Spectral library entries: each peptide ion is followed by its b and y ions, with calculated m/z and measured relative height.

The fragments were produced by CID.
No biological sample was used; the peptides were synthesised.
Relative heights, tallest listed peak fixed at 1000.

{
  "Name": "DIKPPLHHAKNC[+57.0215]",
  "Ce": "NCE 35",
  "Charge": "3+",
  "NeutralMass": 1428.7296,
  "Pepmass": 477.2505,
  "masses": [179.05, 229.12, 276.16, 293.09, 315.14, 383.67, 401.23, 421.19, 440.22, 469.76, 488.74, 492.22, 537.27, 569.33, 601.32, 626.35, 629.28, 664.40, 801.46],
  "heights": [30, 20, 10, 30, 220, 30, 380, 20, 20, 20, 40, 90, 1000, 30, 250, 30, 100, 40, 60],
  "ann": ["y1", "b2", "b5(2+)", "y2", "y5(2+)", "y6(2+)", "b7(2+)", "y3", "y7(2+)", "b8(2+)", "y8(2+)", "y4", "y9(2+)", "b10(2+)", "y10(2+)", "b11(2+)", "y5", "b6", "b7"]
}

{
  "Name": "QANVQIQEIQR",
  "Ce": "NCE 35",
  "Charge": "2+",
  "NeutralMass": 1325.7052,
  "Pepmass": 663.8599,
  "masses": [303.18, 314.15, 413.21, 416.26, 457.76, 507.29, 541.27, 545.30, 564.31, 599.83, 673.36, 782.42, 786.45, 911.46, 914.51, 1013.57, 1024.54, 1127.62, 1152.60],
  "heights": [257, 86, 143, 314, 86, 143, 143, 457, 86, 57, 800, 86, 743, 57, 1000, 200, 114, 200, 86],
  "ann": ["y2", "b3", "b4", "y3", "y7(2+)", "y8(2+)", "b5", "y4", "y9(2+)", "y10(2+)", "y5", "b7", "y6", "b8", "y7", "y8", "b9", "y9", "b10"]
}

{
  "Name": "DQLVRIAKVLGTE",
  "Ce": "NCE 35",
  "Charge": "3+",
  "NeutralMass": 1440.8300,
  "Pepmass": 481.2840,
  "masses": [148.06, 244.09, 249.11, 306.13, 306.68, 357.18, 363.22, 398.74, 456.25, 493.80, 512.32, 543.34, 568.86, 597.37, 599.88, 612.35, 646.38, 647.90, 717.41, 725.43, 796.47],
  "heights": [30, 170, 10, 10, 30, 50, 20, 60, 30, 90, 20, 160, 110, 20, 1000, 20, 60, 110, 20, 10, 70],
  "ann": ["y1", "b2", "y2", "y3", "b5(2+)", "b3", "b6(2+)", "b7(2+)", "b4", "y9(2+)", "b9(2+)", "y10(2+)", "b10(2+)", "b11(2+)", "y11(2+)", "b5", "y6", "b12(2+)", "y7", "b6", "b7"]
}

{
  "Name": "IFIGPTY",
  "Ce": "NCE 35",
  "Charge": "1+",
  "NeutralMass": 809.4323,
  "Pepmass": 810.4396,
  "masses": [261.16, 283.13, 374.24, 380.18, 431.27, 437.20, 528.32, 550.29, 629.37, 697.36],
  "heights": [20, 50, 20, 490, 30, 550, 20, 1000, 290, 100],
  "ann": ["b2", "y2", "b3", "y3", "b4", "y4", "b5", "y5", "b6", "y6"]
}

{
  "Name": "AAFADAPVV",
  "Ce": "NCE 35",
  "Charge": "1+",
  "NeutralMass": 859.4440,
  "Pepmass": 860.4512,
  "masses": [314.21, 361.19, 385.24, 476.21, 500.27, 547.25, 571.31, 644.30, 718.38, 743.37],
  "heights": [100, 30, 90, 80, 30, 1000, 40, 60, 110, 520],
  "ann": ["y3", "b4", "y4", "b5", "y5", "b6", "y6", "b7", "y7", "b8"]
}

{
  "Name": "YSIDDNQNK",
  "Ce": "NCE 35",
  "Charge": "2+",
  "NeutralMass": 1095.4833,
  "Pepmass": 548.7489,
  "masses": [251.10, 252.13, 261.16, 364.19, 389.21, 423.70, 467.22, 479.21, 503.26, 594.24, 618.28, 708.28, 733.31, 836.34, 846.40, 933.43, 950.39],
  "heights": [420, 40, 60, 30, 50, 380, 80, 210, 280, 150, 320, 50, 1000, 30, 1000, 250, 70],
  "ann": ["b2", "y4(2+)", "y2", "b3", "y3", "y7(2+)", "y8(2+)", "b4", "y4", "b5", "y5", "b6", "y6", "b7", "y7", "y8", "b8"]
}